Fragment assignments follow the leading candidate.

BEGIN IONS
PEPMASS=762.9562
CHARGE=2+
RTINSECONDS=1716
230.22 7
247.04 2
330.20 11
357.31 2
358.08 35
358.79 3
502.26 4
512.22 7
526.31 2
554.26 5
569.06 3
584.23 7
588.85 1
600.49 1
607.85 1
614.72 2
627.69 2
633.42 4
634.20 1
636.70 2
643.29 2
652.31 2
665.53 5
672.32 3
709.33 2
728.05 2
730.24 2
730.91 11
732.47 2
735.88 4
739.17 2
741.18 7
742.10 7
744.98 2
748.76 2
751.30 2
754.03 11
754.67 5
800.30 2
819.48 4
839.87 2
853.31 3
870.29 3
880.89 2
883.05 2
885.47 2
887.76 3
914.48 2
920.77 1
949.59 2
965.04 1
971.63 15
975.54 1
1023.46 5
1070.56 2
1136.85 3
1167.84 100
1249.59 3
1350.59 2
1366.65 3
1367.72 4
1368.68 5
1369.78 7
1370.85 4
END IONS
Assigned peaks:
y4	502.26
y5 +K[+42.0106]	672.32
y8 +GGQ	914.48
y9 +G	971.63
y11 +PV	1167.84
y11(2+)	584.23
b1 +[+229.1629]-Q	358.08
b3 +PV	554.26
b7	853.31
b8 +K[+42.0106]	1023.46
b10 +LL	1249.59
a1	330.20
precursor-H2O(2+)	754.03
Best candidate: [+229.1629]-QPVGGGQK[+42.0106]LLTR [secure]
Mods: a TMT 6/10/11-plex tag on the N-terminus and acetylation on K8 | Molecular formula: C64[13C]4H118N19[15N]O19 | Monoisotopic mass: 1523.8987 Da | Mass error: -0.5 ppm | Matched intensity: 57% | Cleavages seen: 6 of 11 | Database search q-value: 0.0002 | Protein: Nucleolar and coiled-body phosphoprotein 1 (NOLC1, Q14978) | Position in protein: 408-419 | Protein's organism: Homo sapiens | Observed mass: 1523.898 Da

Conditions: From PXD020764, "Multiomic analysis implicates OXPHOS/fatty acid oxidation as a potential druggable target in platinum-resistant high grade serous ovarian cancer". Source organism: Homo sapiens. Cell lysates digested, acetyl-lysine peptides enriched with an antibody, TMT-10plex labelled with a pooled bridge channel, analysed by LC-MS/MS on an Orbitrap Fusion. Conditions of this sample: material: cells; health: high grade serous ovarian cancer; extract: acetyl-lysine peptide enrichment (acetylome); multiplexed conditions: cell line pairs (platinum-sensitive and resistant), carboplatin 8 h, 24 h or vehicle, plus bridge channel. Protease: trypsin. Tandem mass spectra were obtained on Orbitrap Fusion by means of CID fragmentation. Fragment m/z values are accurate only to about 0.5.